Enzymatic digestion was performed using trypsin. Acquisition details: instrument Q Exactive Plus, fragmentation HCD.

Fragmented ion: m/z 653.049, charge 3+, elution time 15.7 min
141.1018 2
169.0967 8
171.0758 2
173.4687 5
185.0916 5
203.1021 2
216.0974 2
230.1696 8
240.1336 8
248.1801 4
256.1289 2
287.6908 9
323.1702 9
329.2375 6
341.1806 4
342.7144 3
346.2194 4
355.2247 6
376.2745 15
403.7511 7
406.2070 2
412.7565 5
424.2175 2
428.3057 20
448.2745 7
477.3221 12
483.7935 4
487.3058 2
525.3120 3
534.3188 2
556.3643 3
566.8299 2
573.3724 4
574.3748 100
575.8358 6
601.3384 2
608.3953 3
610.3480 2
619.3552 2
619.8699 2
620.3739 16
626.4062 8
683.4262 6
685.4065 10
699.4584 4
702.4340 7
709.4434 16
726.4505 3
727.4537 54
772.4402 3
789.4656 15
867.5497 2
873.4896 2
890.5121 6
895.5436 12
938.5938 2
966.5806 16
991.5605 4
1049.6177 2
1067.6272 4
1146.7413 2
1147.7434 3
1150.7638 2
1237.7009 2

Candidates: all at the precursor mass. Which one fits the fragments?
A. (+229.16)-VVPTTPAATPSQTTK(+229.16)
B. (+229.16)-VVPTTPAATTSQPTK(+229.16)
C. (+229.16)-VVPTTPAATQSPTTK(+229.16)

The peptide is (+229.16)-VVPTTPAATTSQPTK(+229.16) (B). Matched b and y fragment ions: 11 for A, 15 for B and 11 for C.

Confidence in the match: near certain
Fragment annotation: 376.27 (y1) | 477.32 (y2) | 574.37 (y3) | 287.69 (y3^2+) | 702.43 (y4) | 789.47 (y5) | 890.51 (y6) | 991.56 (y7) | 329.24 (b1) | 428.31 (b2) | 626.41 (b4) | 727.45 (b5) | 895.54 (b7) | 966.58 (b8) | 1067.63 (b9) | 556.36 (y3-H2O) | 685.41 (y4-NH3) | 342.71 (y4-H2O^2+) | 772.44 (y5-NH3) | 873.49 (y6-NH3) | 608.40 (b4-H2O) | 709.44 (b5-H2O) | 1049.62 (b9-H2O) | 1237.70 (b11-H2O) | 699.46 (a5) | 867.55 (a7) | 141.10 (int. PA-CO) | 169.10 (int. PA) | 185.09 (int. TT-H2O) | 203.10 (int. TT) | 216.10 (int. SQ) | 240.13 (int. PAA) | 341.18 (int. TPAA) | 230.17 (whole tag)